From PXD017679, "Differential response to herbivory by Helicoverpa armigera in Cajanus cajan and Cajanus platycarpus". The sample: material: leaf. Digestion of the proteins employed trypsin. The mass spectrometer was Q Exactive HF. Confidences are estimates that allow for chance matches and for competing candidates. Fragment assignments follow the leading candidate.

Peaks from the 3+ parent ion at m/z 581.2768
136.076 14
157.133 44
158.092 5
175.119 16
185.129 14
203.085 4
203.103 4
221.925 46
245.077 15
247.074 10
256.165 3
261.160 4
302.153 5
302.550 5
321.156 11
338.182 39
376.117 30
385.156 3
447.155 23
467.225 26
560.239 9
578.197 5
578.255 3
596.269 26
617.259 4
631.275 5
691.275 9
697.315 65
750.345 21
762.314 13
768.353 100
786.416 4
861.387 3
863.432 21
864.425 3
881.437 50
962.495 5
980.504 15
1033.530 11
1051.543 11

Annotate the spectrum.
175.119  y1 +R
338.182  y2 +Y
467.225  y3 +E
596.269  y4 +E
697.315  y5 +T
768.353  y6 +A
881.437  y7 +I
980.504  y8 +V
1051.543  y9 +A
185.129  b2 +AL
560.239  b5 +MDE
691.275  b6 +M
762.314  b7 +A
861.387  b8 +V
158.092  y1-NH3
321.156  y2-NH3
578.255  y4-H2O
750.345  y6-H2O
863.432  y7-H2O
962.495  y8-H2O
1033.530  y9-H2O
157.133  a2
203.085  internal MA
245.077  internal DE
247.074  internal MD
302.153  internal MAV
376.117  internal MDE
447.155  internal DEMA
136.076  immonium Y

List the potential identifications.
ALMDEMAVIATEEYR (almost certain)